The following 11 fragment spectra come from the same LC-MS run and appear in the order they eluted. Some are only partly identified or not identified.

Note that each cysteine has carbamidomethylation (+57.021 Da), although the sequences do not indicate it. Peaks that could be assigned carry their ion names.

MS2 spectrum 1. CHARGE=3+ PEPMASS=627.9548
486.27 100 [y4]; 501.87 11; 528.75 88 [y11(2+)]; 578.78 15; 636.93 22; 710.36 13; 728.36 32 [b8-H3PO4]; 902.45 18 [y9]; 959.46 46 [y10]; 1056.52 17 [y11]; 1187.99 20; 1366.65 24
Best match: ASKFS[Phospho]PGAPGGSGSQPNQK (confidence 50%); or AS[Phospho]KFSPGAPGGSGSQPNQK (confidence 10%)

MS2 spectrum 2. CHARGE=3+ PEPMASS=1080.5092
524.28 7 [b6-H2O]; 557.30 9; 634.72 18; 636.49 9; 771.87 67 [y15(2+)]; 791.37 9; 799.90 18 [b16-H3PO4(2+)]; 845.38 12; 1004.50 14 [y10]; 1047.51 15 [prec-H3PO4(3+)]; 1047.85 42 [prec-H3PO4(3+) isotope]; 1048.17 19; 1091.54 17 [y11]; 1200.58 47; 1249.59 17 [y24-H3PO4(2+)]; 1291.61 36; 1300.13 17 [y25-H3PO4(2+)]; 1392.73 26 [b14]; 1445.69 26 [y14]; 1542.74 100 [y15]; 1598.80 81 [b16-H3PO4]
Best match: GGQVSLTVHGTQQVHS[Phospho]PPEQSPVQANSSSSK via the M+1 peak (confidence 55%)

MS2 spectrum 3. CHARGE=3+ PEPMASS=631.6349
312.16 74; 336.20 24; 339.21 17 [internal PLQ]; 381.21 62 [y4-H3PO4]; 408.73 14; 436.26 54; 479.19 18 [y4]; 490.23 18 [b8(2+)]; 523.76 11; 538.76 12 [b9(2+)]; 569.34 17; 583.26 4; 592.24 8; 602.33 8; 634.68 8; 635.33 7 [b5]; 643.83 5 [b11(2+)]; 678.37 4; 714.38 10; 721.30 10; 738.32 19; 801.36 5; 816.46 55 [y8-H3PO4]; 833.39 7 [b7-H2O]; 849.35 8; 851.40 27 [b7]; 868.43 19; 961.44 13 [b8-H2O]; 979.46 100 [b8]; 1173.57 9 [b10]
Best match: LQQQHSEQPPLQPS[Phospho]PV (confidence 90%)

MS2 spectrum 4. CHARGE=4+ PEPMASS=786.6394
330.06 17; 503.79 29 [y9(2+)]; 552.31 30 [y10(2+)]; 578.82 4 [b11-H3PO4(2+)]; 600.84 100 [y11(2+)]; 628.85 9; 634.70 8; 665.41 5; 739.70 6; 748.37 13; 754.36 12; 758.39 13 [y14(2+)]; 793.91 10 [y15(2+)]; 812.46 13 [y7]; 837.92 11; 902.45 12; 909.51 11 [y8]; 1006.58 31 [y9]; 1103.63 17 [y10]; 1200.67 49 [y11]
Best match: TKSKGS[Phospho]LEITESQSADAEPPPPPKPDLSR via the M+1 peak (confidence 20%); or TKS[Phospho]KGSLEITESQSADAEPPPPPKPDLSR via the M+1 peak (confidence 20%); or T[Phospho]KSKGSLEITESQSADAEPPPPPKPDLSR via the M+1 peak (confidence 15%); or TKSKGSLEITES[Phospho]QSADAEPPPPPKPDLSR via the M+1 peak (confidence 15%)

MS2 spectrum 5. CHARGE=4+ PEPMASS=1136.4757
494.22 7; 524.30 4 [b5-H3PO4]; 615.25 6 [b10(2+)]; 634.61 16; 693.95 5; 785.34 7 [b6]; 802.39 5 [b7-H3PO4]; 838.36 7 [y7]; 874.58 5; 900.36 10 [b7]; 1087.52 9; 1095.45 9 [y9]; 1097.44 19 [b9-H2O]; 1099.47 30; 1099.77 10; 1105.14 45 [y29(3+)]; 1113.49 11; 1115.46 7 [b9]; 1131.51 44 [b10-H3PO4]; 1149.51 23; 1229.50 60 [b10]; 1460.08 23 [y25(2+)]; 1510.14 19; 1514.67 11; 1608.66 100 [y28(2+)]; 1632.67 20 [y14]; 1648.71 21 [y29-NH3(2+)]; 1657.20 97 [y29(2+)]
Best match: RQS[Phospho]GLYDSQNPPTVNNCAQDRESPDGSYTEEQSQESEMK via the M+1 peak (confidence 85%)

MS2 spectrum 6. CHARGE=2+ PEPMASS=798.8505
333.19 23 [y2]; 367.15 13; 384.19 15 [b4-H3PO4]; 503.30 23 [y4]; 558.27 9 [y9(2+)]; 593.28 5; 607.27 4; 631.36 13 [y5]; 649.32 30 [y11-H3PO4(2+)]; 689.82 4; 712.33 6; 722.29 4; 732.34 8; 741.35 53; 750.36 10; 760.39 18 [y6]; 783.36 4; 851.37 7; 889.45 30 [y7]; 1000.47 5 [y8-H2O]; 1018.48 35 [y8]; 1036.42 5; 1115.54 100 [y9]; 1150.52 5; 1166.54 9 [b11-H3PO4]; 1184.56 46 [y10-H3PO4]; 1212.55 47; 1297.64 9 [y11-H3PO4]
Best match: SNLS[Phospho]PEEEQGLWK (confidence 99%)

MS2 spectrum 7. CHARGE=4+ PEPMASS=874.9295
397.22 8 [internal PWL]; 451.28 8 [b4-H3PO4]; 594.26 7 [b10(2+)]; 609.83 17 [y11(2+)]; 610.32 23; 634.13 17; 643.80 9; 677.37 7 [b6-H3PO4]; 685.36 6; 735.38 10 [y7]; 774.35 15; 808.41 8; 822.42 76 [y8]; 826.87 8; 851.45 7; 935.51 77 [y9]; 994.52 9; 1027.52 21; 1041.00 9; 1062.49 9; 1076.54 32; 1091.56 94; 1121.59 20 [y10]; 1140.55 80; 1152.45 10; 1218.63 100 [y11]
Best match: RKPS[Phospho]PEPEGEVGPPKIN[Deamidated]GEAQPWLSTSTEGLK (confidence 75%); or RKPS[Phospho]PEPEGEVGPPKINGEAQPWLSTSTEGLK via the M+1 peak (confidence 10%)

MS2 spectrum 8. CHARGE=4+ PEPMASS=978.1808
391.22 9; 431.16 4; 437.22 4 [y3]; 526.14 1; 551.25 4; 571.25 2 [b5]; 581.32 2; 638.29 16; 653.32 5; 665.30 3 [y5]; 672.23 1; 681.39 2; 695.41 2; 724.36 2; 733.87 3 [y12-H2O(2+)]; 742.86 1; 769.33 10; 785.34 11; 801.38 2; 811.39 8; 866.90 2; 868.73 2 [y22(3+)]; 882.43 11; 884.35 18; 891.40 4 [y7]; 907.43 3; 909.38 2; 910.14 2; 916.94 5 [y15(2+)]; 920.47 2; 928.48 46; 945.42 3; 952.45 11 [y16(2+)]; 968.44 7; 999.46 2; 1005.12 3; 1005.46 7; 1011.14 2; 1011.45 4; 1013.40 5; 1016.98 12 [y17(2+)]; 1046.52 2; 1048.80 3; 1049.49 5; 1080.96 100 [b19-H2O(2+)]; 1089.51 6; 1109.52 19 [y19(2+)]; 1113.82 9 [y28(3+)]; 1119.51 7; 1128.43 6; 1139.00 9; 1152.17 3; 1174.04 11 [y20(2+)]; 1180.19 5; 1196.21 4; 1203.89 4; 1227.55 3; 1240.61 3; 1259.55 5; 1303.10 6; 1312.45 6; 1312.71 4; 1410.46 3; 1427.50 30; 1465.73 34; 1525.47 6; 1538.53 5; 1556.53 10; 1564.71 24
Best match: INNDNPLES[Phospho]NDEKEGQEATCSRPQIVPEPMDFR (confidence 90%)

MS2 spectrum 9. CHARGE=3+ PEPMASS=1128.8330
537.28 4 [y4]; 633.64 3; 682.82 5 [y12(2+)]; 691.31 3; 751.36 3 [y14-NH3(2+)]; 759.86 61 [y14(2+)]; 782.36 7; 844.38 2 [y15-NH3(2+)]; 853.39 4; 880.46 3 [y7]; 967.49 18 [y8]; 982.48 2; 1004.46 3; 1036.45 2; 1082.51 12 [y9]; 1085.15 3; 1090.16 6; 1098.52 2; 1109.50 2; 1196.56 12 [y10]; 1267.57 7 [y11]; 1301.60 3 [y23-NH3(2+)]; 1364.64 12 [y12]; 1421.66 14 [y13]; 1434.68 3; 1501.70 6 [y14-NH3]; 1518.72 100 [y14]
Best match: S[Phospho]PTTSPIYHNGQDLSWPGPANDSTLEAQYR via the M+2 peak (confidence 25%); or SPTTS[Phospho]PIYHNGQDLSWPGPANDSTLEAQYR via the M+2 peak (confidence 20%); or SPTTSPIYHN[Deamidated]GQDLS[Phospho]WPGPANDSTLEAQYR via the M+1 peak (confidence 20%); or SPTTSPIYHNGQDLS[Phospho]WPGPANDSTLEAQYR via the M+2 peak (confidence 10%)

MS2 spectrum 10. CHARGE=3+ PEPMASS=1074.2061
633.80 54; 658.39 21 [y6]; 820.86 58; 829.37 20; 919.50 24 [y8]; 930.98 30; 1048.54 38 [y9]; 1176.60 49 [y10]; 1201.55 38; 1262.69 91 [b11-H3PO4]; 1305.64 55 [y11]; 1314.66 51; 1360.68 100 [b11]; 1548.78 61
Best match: KAPLHNLT[Phospho]YELPTLNQEQENFLAVEAR via the M+2 peak (confidence 30%); or KAPLHNLTY[Phospho]ELPTLNQEQENFLAVEAR via the M+2 peak (confidence 25%)

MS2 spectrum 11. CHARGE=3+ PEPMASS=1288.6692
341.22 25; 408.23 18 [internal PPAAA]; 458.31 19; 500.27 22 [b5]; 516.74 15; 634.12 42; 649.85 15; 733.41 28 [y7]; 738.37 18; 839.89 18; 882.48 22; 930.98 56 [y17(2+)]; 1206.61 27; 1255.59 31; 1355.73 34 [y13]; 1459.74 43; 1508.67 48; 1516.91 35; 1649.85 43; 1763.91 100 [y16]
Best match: ESGLLPVGGQ[Deamidated]EPPAAATSLLLPIQS[Phospho]PEPSVITSSPLTK via the M+1 peak (confidence 35%); or ESGLLPVGGQEPPAAATSLLLPIQS[Phospho]PEPSVITSSPLTK via the M+2 peak (confidence 15%); or QQALLLEQQRIHQLRNYQASM[Oxidation]EAAGIPVSFGGHR via the M+1 peak (confidence 10%)

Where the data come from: The analysed material came from Homo sapiens. Conditions of this sample: strain: HL-60; material: acute myeloid leukaemia cell line cells; health: acute myeloid leukaemia; treatment: cytarabine; dose: 2 µM; time: 2 h; extract: phosphopeptide enrichment (TiO2). Proteolysis: trypsin. The experiment used Q Exactive as its mass spectrometer.